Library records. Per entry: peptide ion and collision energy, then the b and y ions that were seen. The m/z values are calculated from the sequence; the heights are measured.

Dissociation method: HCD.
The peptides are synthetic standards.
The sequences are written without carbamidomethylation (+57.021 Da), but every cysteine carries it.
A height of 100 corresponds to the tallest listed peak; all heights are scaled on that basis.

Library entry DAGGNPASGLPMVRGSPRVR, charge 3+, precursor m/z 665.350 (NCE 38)
	175.119;70 y1
	187.071;29 b2
	244.093;23 b3
	274.187;8 y2
	301.114;18 b4
	414.252;3 y7++
	415.157;7 b5
	577.832;26 y10++
	634.374;5 y11++
	662.885;31 y12++
	671.395;7 y6
	706.401;59 y13++
	741.920;45 y14++
	790.446;100 y15++
	847.468;6 y16++
	875.978;7 y17++
	904.489;8 y18++

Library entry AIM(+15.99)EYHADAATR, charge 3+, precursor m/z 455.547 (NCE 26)
	175.119;1 y1
	185.128;11 b2
	332.164;2 b3
	347.204;1 y3
	371.186;7 y7++
	418.241;6 y4
	452.717;8 y8++
	517.239;9 y9++
	533.268;6 y5
	545.237;2 b10++
	590.756;100 y10++
	604.305;11 y6
	647.298;5 y11++
	741.364;7 y7
	904.427;3 y8

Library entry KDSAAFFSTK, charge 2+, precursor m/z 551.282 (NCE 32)
	147.113;25 y1
	244.129;21 b2
	248.160;25 y2
	315.168;4 y5++
	331.161;7 b3
	335.193;35 y3
	384.190;1 b7++
	402.198;3 b4
	473.235;7 b5
	482.261;30 y4
	620.304;14 b6
	629.329;24 y5
	700.366;27 y6
	767.372;10 b7
	771.404;16 y7
	854.404;8 b8
	858.436;65 y8
	955.452;13 b9
	973.463;100 y9

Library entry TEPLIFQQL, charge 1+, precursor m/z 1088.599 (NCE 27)
	132.102;1 y1
	231.098;8 b2
	260.160;31 y2
	328.150;11 b3
	388.219;17 y3
	441.234;46 b4
	535.287;31 y4
	554.318;53 b5
	648.372;11 y5
	701.387;28 b6
	829.445;21 b7
	858.508;100 y7
	957.504;17 b8

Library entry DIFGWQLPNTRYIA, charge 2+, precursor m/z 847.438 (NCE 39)
	203.139;2 y2
	229.118;31 b2
	376.187;10 b3
	417.727;2 y7++
	433.208;16 b4
	522.303;6 y4
	619.287;4 b5
	623.351;6 y5
	737.394;5 y6
	747.346;4 b6
	834.447;100 y7
	860.430;2 b7
	947.531;32 y8
	1075.589;26 y9
	1261.669;4 y10
	1318.690;7 y11

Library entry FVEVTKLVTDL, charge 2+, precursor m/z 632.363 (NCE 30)
	132.102;38 y1
	247.144;100 b2
	348.177;19 y3
	376.187;56 b3
	475.255;8 b4
	509.295;2 y9++
	560.329;3 y5
	576.303;8 b5
	688.424;15 y6
	789.472;48 y7
	817.482;18 b7
	888.540;35 y8
	916.550;13 b8
	1017.598;86 b9
	1116.651;4 y10
	1132.625;6 b10

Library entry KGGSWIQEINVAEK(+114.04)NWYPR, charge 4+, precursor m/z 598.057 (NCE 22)
	175.119;4 y1
	186.124;7 b2
	258.632;2 b5++
	272.172;31 y2
	315.174;7 b6++
	379.203;14 b7++
	426.219;3 y9+++
	435.235;30 y3
	443.725;28 b8++
	489.251;7 y6++
	500.267;13 b9++
	501.928;4 y11+++
	516.257;56 b5
	552.290;3 b14+++
	553.773;7 y7++
	557.288;14 b10++
	587.629;10 y13+++
	589.291;67 y8++
	590.304;8 b15+++
	606.822;11 b11++
	621.314;17 y4
	625.323;3 y14+++
	629.341;58 b6
	638.825;34 y9++
	642.341;4 b12++
	695.847;100 y10++
	735.357;14 y5
	752.389;45 y11++
	757.399;25 b7
	816.910;52 y12++
	880.939;35 y13++
	884.952;5 b15++
	886.442;57 b8
	977.495;6 y6
	999.526;7 b9
	1106.538;7 y7
	1113.569;4 b10
	1177.575;15 y8

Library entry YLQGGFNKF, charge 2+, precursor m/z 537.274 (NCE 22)
	166.086;27 y1
	277.155;75 b2
	294.181;10 y2
	399.201;37 y7++
	405.213;31 b3
	408.224;9 y3
	454.735;10 b8++
	455.743;12 y8++
	462.235;4 b4
	519.256;5 b5
	555.293;4 y4
	612.314;11 y5
	666.325;4 b6
	669.336;82 y6
	780.367;45 b7
	797.394;100 y7
	908.462;13 b8
	910.478;14 y8

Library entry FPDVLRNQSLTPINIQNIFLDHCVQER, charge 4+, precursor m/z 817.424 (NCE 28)
	175.119;9 y1
	245.128;9 b2
	304.162;4 y2
	360.155;9 b3
	414.693;13 y6++
	432.220;8 y3
	459.224;5 b4
	472.206;2 y7++
	485.759;7 b8++
	528.748;5 y8++
	529.275;22 b9++
	531.289;7 y4
	572.308;11 b5
	585.817;13 b10++
	602.282;12 y9++
	636.341;20 b11++
	658.824;6 y10++
	666.007;41 y16+++
	684.867;5 b12++
	691.319;15 y5
	699.690;12 y17+++
	715.846;12 y11++
	728.409;4 b6
	741.409;4 b13++
	779.875;19 y12++
	798.431;6 b14++
	828.378;28 y6
	836.417;16 y13++
	854.973;4 b15++
	893.439;60 y14++
	899.129;4 y22+++
	936.824;7 y23+++
	943.405;24 y7
	949.981;19 y15++
	969.847;6 y24+++
	970.510;14 b8
	976.023;2 b17++
	998.507;100 y16++
	1008.189;16 y25+++
	1040.540;20 y26+++
	1049.031;20 y17++
	1056.489;20 y8
	1105.573;6 y18++
	1106.100;4 b19++
	1149.089;2 y19++
	1170.627;14 b10
	1203.557;34 y9
	1271.674;28 b11
	1316.642;7 y10
	1430.685;11 y11
	1558.743;7 y12

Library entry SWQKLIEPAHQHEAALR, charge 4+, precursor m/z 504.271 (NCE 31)
	175.119;11 y1
	274.119;25 b2
	288.203;2 y2
	322.182;2 b5++
	348.693;1 y6++
	359.240;5 y3
	377.200;14 y10+++
	402.177;7 b3
	412.722;5 y7++
	430.277;11 y4
	440.235;2 b11+++
	481.252;27 y8++
	516.770;12 y9++
	530.272;5 b4
	538.302;2 y14+++
	559.320;9 y5
	565.297;100 y10++
	576.294;8 b15+++
	580.988;3 y15+++
	629.818;11 y11++
	643.356;23 b5
	686.360;13 y12++
	696.379;19 y6
	742.902;11 y13++
	756.440;9 b6
	824.437;9 y7
	885.483;2 b7